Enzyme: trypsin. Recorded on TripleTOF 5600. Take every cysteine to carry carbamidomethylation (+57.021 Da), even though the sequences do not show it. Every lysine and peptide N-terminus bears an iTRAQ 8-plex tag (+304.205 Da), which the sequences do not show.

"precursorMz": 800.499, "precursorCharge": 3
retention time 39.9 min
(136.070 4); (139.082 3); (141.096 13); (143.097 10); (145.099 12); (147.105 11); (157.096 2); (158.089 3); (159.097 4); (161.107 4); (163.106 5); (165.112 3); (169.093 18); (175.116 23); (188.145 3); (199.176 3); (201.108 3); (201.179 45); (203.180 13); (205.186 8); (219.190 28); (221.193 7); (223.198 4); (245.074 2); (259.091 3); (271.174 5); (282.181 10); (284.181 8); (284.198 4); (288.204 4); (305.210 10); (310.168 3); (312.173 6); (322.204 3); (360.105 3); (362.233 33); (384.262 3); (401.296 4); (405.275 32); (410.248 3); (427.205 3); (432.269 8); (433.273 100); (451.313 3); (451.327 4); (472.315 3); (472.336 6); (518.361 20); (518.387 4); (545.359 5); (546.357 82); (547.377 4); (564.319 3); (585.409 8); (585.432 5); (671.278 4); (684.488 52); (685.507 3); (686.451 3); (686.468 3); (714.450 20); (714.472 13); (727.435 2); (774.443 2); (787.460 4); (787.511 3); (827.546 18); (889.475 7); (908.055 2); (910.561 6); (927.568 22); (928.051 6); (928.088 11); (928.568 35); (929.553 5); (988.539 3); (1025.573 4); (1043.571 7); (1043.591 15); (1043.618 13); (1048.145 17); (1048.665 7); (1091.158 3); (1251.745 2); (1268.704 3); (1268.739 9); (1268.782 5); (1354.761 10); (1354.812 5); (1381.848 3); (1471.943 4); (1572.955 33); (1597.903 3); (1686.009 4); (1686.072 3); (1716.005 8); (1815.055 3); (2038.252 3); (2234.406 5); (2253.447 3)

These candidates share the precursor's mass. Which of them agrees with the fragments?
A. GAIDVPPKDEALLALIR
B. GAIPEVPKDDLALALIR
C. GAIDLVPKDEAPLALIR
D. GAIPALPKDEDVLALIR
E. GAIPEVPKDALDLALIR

Answer: D
Ion types: b and y; matched: 10 for A, 10 for B, 10 for C, 17 for D and 10 for E.

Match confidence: high
Matched peaks: 175.116 is y1, 271.174 is y2-NH3, 282.181 is int AIP, 284.198 is int VLA, 288.204 is y2, 360.105 is int DED, 362.233 is b1, 384.262 is y3-NH3, 405.275 is a2, 433.273 is b2, 472.315 is y4, 518.361 is a3, 546.357 is b3, 585.409 is y5, 684.488 is y6, 686.451 is a5, 714.450 is b5, 827.546 is b6, 927.568 is y14 2+, 1025.573 is y9-H2O, 1043.571 is y9, 1572.955 is y11, 1686.009 is y12, 1716.005 is b11, 1815.055 is b12, 2038.252 is y16